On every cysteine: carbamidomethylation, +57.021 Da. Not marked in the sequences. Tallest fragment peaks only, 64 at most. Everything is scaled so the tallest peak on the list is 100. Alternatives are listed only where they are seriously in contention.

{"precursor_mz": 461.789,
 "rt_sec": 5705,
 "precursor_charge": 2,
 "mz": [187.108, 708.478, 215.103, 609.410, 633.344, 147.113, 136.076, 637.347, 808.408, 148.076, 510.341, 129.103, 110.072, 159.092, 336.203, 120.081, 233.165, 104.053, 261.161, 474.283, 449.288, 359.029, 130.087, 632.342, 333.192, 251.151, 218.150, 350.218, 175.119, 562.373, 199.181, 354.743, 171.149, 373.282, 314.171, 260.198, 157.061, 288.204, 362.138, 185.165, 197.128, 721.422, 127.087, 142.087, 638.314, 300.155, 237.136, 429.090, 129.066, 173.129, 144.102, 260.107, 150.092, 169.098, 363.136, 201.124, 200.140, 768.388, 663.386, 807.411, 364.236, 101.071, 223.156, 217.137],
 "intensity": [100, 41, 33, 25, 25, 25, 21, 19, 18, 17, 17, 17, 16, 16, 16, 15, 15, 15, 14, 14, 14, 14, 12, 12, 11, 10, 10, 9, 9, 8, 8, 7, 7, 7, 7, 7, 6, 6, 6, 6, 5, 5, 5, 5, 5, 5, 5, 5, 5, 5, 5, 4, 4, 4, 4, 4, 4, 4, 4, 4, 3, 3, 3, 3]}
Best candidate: DVVVHLLK (confident)
Modified residues: none | Calculated mass: 921.5648 Da | Explained intensity: 47% | Backbone bonds with an ion: 6 of 7 | Measured neutral mass: 921.563 Da
Annotated peaks: 110.072 (imm H) | 129.103 (y1-H2O) | 130.087 (y1-NH3) | 147.113 (y1) | 187.108 (a2) | 215.103 (b2) | 260.198 (y2) | 314.171 (b3) | 336.203 (internal VVH) | 350.218 (internal VHL) | 354.743 (y6^2) | 364.236 (internal HLL) | 373.282 (y3) | 449.288 (internal VVHL) | 510.341 (y4) | 609.410 (y5) | 663.386 (b6) | 708.478 (y6)

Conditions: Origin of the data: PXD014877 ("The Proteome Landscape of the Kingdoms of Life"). Sample details: organism: Gallus gallus; fraction: high-pH fraction 7. Proteins were cut into peptides with trypsin. Peptides were fragmented with HCD and the spectra were recorded on Q Exactive.